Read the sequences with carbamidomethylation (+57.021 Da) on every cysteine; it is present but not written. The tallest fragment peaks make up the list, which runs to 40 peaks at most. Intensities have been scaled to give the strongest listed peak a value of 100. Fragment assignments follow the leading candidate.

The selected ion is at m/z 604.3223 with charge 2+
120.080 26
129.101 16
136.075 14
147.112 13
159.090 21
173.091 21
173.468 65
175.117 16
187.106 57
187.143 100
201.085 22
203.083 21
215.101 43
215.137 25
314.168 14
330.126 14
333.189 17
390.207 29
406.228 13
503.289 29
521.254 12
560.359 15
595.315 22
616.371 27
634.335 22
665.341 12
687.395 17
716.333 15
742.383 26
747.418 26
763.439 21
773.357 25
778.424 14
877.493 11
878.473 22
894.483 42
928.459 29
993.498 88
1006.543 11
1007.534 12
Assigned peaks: 175.117 y1 | 333.189 y3 | 390.207 y4 | 503.289 y5 | 616.371 y6 | 763.439 y7 | 878.473 y8 | 993.498 y9 | 215.137 b2 | 187.143 a2 | 595.315 precursor-H2O 2+ | 120.080 F immonium
Interpretation: TLDDFLLGSAR, probability 99%
Share of listed intensity explained: 40%; Cleavages seen: 8 of 10; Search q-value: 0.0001; Protein match: PRA1 family protein (ROHU_025206, A0A498MFZ8); Organism: Labeo rohita; Measured neutral mass: 1206.630 Da
Likely interfering peptide: DVVFLIDGTTK, charge 2, m/z 604.33; its peaks: 147.112 y1 | 215.101 b2 | 314.168 b3 | 406.228 y4 | 521.254 y5 | 634.335 y6 | 747.418 y7 | 894.483 y8

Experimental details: Sample origin: Labeo rohita. Experimental condition: material: intestine tissue; treatment: vehicle (PBS injection); time: 48 hours post infection. Proteins were digested with trypsin. Measured on Orbitrap Fusion (HCD).